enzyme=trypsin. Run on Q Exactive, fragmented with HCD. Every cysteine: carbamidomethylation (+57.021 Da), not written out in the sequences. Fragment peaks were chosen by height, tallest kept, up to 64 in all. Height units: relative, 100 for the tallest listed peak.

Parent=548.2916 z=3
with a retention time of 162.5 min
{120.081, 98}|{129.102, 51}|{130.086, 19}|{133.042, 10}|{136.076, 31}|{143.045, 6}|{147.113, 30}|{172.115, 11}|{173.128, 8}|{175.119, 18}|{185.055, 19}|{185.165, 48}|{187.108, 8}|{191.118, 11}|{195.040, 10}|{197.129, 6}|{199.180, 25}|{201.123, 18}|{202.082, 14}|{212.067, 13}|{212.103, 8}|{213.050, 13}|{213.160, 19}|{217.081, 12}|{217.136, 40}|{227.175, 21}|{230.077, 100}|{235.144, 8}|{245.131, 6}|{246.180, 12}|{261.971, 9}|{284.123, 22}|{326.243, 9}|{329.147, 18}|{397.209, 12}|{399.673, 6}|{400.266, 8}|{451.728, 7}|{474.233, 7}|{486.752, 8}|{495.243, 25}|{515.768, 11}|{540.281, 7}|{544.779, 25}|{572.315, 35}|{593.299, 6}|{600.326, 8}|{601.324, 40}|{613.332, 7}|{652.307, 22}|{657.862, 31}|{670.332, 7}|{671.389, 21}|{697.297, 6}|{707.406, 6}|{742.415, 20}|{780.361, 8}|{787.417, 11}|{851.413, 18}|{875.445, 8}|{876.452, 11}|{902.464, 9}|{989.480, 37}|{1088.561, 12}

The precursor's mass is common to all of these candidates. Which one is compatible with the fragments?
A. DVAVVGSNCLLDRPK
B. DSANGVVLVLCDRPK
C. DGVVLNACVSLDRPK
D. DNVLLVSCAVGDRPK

Final answer: D, DNVLLVSCAVGDRPK. The b and y ion matches total 2 for A, 2 for B, 2 for C and 16 for D.

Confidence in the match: 99%
Peak labels:
  147.113 y1
  400.266 y3
  572.315 y5
  671.389 y6
  742.415 y7
  902.464 y8
  451.728 y8^2
  989.480 y9
  495.243 y9^2
  1088.561 y10
  544.779 y10^2
  601.324 y11^2
  657.862 y12^2
  707.406 y13^2
  230.077 b2
  329.147 b3
  129.102 y1-H2O
  130.086 y1-NH3
  212.067 b2-H2O
  213.050 b2-NH3
  202.082 a2
  185.165 internal-VL-CO
  187.108 internal-VS
  199.180 internal-LL-CO
  213.160 internal-VL
  227.175 internal-LL
  326.243 internal-VLL
  133.042 imm. C(cam)